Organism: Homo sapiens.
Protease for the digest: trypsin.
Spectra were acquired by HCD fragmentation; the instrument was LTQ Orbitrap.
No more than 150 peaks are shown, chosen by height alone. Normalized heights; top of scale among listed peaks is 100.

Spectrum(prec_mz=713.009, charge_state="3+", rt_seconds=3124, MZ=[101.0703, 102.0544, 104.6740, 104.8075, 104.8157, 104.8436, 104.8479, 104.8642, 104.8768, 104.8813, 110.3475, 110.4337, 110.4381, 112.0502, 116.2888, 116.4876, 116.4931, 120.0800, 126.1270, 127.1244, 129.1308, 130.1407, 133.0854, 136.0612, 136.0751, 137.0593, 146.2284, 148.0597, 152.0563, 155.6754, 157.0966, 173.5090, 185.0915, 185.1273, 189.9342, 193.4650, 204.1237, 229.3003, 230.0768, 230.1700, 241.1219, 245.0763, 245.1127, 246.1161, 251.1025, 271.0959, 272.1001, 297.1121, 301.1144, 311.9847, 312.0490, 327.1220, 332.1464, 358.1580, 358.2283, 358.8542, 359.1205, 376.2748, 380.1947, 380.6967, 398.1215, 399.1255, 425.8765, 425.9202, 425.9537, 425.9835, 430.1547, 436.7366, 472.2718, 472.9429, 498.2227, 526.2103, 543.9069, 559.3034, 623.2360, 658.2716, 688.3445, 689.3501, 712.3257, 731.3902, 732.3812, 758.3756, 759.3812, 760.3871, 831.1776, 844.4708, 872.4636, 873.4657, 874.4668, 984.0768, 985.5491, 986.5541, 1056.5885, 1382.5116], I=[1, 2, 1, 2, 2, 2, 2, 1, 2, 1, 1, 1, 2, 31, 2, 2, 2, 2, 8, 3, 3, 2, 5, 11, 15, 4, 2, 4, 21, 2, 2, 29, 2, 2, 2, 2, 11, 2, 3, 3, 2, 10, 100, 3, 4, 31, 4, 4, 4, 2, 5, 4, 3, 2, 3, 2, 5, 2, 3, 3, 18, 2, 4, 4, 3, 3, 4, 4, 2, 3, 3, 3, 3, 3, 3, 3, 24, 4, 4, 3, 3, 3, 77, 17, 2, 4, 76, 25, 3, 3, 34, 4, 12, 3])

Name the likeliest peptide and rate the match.
[TMT6plex]-QNSEALIANDELDYSPE
Match confidence: 99%
Alternative assignments: none in contention

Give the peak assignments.
imm Q 101.07, imm E 102.05, tag reporter 126.13, tag reporter 127.12, tag reporter 129.13, tag reporter 130.14, imm Y 136.08, y1 148.06, SP-CO internal 157.10, SP internal 185.09, AL internal 185.13, ND internal 230.08, tag ion 230.17, DE internal 245.08, y2 245.11, y2 13C 246.12, YS internal 251.10, AND internal 301.11, y3 332.15, DEL internal 358.16, b1 358.23, NDE internal 359.12, ANDE internal 430.15, b2 472.27, b3 559.30, b4 688.34, b4 13C 689.35, a5 731.39, b5 759.38, b5 13C 760.39, a6 844.47, b6 872.46, b6 13C 873.47, b6 13C2 874.47, b7 985.55, b7 13C 986.55, b8 1056.59

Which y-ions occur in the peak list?
y1, y2 and y3.

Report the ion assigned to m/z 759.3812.
Identity of m/z 759.3812: b5 - the first 5 residues (QNSEA), charge 1+.